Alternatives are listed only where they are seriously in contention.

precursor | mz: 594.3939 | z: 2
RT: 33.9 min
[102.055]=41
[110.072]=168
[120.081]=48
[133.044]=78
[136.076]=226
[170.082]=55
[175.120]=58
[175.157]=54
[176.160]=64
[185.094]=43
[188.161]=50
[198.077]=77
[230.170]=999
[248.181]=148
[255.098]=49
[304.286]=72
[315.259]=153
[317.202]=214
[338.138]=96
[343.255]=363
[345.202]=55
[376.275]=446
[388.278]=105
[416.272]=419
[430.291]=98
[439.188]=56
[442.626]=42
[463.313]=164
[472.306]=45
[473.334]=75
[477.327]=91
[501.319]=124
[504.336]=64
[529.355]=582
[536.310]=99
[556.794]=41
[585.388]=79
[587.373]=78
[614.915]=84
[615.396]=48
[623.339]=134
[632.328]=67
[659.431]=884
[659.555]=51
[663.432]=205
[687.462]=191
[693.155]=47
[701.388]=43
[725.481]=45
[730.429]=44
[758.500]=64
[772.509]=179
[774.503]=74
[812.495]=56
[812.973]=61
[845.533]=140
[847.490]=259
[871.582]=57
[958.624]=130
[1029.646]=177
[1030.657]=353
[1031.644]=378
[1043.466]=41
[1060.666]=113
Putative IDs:
- (tmt)-SVLPVSK(tmt), 90%
Modifications: a TMT 6/10/11-plex tag on the N-terminus and a TMT 6/10/11-plex tag on K7 | Chemical formula: C49[13C]8H100N10[15N]2O14 | Precursor mass error: +3.5 ppm | Bonds covered: 5 of 6 | Order not shown by the fragments: P4-V5
Matched peaks: 230.170 tag ion; 659.431 y4; 529.355 b3; 376.275 y1; 416.272 b2; 317.202 b1; 772.509 y5; 463.313 y2; 388.278 a2; 585.388 parent-H2O²⁺; 871.582 y6; 725.481 b5

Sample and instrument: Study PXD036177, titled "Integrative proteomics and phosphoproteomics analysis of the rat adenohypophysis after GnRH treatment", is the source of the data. The sample material stems from Rattus norvegicus. Proteins were proteolysed with trypsin. Acquisition details: instrument Q Exactive HF, fragmentation HCD.